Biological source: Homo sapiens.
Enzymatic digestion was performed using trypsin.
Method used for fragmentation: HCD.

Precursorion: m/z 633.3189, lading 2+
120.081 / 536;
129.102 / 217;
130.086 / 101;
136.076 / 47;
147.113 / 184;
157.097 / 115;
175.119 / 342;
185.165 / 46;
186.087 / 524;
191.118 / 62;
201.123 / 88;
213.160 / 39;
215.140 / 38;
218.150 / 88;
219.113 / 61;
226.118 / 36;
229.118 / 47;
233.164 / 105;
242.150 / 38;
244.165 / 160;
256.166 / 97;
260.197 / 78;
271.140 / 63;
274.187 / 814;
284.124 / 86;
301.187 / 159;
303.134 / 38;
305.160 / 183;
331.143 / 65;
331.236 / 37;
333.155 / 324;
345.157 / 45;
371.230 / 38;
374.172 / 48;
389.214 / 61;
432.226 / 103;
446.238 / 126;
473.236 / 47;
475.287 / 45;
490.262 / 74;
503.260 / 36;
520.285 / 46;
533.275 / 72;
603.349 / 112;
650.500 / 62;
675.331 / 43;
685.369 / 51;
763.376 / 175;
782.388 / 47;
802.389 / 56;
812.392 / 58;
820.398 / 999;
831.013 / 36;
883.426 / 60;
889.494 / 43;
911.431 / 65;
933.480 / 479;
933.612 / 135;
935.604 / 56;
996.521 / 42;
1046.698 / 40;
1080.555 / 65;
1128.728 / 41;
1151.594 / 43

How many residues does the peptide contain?
Its length is 11 residues.

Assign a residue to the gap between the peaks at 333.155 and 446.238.
Taking the difference yields 113.083, in agreement with leucine or isoleucine (L/I), residue mass 113.084.

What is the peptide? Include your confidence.
[+43.0058]-AAFLGC[+57.0215]LTDVR
How sure: 0.99

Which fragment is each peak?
{"immonium F": 120.081, "y1": 175.119, "b2": 186.087, "internal AF-CO": 191.118, "internal LT": 215.140, "internal AF": 219.113, "y2": 274.187, "a3": 305.160, "internal LGC[+57.0215]": 331.143, "b3": 333.155, "y3": 389.214, "b4": 446.238, "y4-NH3": 473.236, "y4": 490.262, "b5": 503.260, "y5": 603.349, "y6": 763.376, "y7-H2O": 802.389, "y7": 820.398, "y8": 933.480, "y9": 1080.555, "y10": 1151.594}

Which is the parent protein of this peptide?
Vacuolar protein sorting-associated protein 51 homolog (VPS51, Q9UID3), residues 416 to 426.